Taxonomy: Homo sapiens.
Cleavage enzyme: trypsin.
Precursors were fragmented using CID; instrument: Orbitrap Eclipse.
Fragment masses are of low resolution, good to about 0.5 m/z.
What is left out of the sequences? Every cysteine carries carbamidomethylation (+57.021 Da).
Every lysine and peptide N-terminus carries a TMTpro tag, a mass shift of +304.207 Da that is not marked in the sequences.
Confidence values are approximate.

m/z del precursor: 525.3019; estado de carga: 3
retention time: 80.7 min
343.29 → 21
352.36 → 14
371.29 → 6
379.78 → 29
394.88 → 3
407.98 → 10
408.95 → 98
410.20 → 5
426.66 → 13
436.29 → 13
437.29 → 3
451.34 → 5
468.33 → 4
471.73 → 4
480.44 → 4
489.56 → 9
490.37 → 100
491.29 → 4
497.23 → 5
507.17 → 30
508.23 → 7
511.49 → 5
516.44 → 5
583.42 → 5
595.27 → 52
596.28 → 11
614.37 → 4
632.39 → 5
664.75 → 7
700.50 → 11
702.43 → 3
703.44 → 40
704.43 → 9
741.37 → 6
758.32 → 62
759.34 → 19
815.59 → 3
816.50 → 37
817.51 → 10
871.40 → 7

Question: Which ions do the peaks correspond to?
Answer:
ion	m/z
y5	595.27
y6 +Y	758.32
y6^2	379.78
y7 +I	871.40
y7^2	436.29
y8^2 +A	471.73
b3 +LIT	632.39
b4 +A	703.44
b4^2	352.36
b5 +I	816.50
b5^2	408.95
b6^2 +Y	490.37
b8^2 +AD	583.42
b10^2 +YA	700.50
y4-17	507.17
b3-18	614.37
y4-17 isotope	508.23
y5 isotope	596.28
b4 isotope	704.43
y6 isotope	759.34
b5 isotope	817.51

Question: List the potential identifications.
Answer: LITAIYADYAR [almost certain, 99%]

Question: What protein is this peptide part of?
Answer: WD repeat-containing protein 11 (WDR11, Q9BZH6), residues 1175 to 1185.

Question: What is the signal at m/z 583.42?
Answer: m/z 583.42 is due to b8^2, that is, the first 8 residues (LITAIYAD), charge 2+.